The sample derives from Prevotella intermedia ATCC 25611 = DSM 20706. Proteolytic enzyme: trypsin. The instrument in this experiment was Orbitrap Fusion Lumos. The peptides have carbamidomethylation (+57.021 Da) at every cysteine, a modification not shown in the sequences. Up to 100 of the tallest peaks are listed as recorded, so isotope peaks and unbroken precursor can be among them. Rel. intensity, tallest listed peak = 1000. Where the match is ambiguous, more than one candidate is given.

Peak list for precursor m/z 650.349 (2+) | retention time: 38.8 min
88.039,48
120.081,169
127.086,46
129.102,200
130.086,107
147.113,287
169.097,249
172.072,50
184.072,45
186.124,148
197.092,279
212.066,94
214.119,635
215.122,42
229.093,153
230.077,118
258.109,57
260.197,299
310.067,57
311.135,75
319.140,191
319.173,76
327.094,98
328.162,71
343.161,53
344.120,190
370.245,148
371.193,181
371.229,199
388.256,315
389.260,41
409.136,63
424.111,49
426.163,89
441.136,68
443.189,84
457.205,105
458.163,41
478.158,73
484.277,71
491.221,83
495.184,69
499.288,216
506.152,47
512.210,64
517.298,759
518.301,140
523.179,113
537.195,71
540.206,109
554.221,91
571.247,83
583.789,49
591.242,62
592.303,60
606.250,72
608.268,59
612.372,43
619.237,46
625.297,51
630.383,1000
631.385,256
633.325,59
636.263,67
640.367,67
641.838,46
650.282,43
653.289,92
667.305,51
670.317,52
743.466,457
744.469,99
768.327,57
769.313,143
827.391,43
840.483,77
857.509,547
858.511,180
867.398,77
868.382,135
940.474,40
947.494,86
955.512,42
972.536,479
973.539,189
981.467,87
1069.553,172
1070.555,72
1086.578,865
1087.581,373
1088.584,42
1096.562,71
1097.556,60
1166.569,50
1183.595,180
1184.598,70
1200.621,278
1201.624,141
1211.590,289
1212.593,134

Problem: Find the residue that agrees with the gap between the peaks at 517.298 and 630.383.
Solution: The gap equals 113.085 and corresponds to leucine or isoleucine (L/I), which has a residue mass of 113.084.

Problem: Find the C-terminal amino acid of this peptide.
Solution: K (lysine).

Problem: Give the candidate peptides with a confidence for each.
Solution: VNNDNLLEQLK (high)

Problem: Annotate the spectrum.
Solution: 88.039 is Imm-D | 129.102 is y1-H2O | 130.086 is y1-NH3 | 147.113 is y1 | 186.124 is a2 | 197.092 is b2-NH3 | 214.119 is b2 | 215.122 is b2 iso1 | 229.093 is int(NN) | 230.077 is int(ND) | 258.109 is int(EQ) | 260.197 is y2 | 311.135 is b3-NH3 | 328.162 is b3 | 343.161 is int(DNL) | 344.120 is int(NND) | 370.245 is y3-H2O | 371.193 is int(LEQ) | 371.229 is y3-NH3 | 388.256 is y3 | 389.260 is y3 iso1 | 426.163 is b4-NH3 | 443.189 is b4 | 457.205 is int(NDNL) | 458.163 is int(NNDN) | 484.277 is int(LLEQ) | 499.288 is y4-H2O | 517.298 is y4 | 518.301 is y4 iso1 | 540.206 is b5-NH3 | 592.303 is y10-NH3++ | 612.372 is y5-H2O | 630.383 is y5 | 631.385 is y5 iso1 | 641.838 is precursor-NH3++ | 653.289 is b6-NH3 | 670.317 is b6 | 743.466 is y6 | 744.469 is y6 iso1 | 840.483 is y7-NH3 | 857.509 is y7 | 858.511 is y7 iso1 | 955.512 is y8-NH3 | 972.536 is y8 | 973.539 is y8 iso1 | 1069.553 is y9-NH3 | 1070.555 is y9-NH3 iso1 | 1086.578 is y9 | 1087.581 is y9 iso1 | 1088.584 is y9 iso2 | 1183.595 is y10-NH3 | 1184.598 is y10-NH3 iso1 | 1200.621 is y10 | 1201.624 is y10 iso1

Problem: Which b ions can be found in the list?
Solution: b2, b3, b4 and b6.

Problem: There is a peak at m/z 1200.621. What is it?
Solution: m/z: 1200.621 | Ion: y10 | Description: the last 10 residues (NNDNLLEQLK), charge 1+

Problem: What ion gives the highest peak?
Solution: Identity of m/z 630.383: y5 - the last 5 residues (LEQLK), charge 1+.